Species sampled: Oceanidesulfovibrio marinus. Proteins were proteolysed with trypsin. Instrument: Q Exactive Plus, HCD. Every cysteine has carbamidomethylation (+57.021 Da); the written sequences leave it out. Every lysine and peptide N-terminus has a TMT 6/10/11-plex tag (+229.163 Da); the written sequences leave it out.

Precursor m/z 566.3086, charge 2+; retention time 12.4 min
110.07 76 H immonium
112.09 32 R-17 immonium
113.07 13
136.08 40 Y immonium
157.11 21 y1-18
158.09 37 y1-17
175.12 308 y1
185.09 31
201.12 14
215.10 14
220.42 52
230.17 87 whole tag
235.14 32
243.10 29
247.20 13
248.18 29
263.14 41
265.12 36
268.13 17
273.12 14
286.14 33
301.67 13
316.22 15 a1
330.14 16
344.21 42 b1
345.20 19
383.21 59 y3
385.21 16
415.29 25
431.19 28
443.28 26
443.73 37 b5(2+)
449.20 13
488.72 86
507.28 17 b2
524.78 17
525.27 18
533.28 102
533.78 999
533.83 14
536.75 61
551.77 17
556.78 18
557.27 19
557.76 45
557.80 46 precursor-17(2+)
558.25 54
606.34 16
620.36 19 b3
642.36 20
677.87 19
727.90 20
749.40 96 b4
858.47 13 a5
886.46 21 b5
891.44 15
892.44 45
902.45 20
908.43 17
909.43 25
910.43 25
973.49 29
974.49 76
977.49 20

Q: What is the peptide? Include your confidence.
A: NYLEHAR 99%

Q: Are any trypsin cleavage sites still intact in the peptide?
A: Count: 0.

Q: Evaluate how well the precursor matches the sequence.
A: Calculation gives m/z 566.3090, hence an error of -0.8 ppm.